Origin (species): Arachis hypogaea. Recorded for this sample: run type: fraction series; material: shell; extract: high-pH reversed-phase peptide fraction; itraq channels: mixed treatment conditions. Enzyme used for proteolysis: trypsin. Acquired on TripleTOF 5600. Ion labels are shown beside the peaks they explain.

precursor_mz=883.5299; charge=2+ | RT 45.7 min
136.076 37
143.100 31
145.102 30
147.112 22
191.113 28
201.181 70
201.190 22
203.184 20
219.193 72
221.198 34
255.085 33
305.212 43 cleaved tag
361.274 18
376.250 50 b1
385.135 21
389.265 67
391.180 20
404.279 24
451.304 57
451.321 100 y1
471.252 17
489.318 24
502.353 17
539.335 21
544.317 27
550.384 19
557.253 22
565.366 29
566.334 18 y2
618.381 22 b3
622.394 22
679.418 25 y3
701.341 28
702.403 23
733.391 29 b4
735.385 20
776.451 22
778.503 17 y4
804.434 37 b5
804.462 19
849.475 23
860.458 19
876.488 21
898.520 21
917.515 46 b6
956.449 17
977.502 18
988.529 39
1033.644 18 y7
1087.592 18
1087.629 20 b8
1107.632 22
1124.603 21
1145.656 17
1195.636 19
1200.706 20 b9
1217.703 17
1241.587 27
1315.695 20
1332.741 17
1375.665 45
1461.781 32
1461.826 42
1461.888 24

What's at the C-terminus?
Lysine, i.e. K.

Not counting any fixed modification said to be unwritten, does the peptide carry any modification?
Yes. On the peptide: an iTRAQ 8-plex tag on the N-terminus and an iTRAQ 8-plex tag on K11.

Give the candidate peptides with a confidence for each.
[iTRAQ8plex]-ALEDAIAVLDK[iTRAQ8plex]
Confidence: 99%